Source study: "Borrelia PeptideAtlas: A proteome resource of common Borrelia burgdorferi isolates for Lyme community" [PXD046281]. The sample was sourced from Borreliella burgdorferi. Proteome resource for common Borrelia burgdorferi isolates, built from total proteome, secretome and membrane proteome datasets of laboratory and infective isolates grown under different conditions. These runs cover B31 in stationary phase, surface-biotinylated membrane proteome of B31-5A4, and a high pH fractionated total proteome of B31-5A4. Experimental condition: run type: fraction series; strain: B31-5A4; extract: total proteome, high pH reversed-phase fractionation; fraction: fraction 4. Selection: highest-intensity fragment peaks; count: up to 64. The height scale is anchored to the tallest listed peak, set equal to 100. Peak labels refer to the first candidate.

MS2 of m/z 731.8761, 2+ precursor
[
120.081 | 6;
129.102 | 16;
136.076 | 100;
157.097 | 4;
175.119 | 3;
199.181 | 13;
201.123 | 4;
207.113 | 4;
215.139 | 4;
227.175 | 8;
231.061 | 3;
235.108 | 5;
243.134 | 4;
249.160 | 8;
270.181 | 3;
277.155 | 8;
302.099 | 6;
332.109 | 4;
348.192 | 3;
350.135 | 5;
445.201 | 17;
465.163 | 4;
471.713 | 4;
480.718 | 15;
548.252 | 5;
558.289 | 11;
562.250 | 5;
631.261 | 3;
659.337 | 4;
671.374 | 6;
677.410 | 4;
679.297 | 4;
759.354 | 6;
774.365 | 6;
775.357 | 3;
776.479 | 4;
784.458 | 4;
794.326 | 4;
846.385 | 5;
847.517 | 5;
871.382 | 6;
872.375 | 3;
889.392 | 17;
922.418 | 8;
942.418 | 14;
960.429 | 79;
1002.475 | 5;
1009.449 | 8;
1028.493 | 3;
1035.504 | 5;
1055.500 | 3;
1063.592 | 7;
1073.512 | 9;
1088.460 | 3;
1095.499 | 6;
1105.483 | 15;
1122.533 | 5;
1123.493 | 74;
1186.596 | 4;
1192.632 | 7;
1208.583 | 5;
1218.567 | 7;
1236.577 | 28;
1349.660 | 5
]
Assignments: no ion series assigned
Sequences that fit: unknown
Precursor neutral mass: 1461.738 Da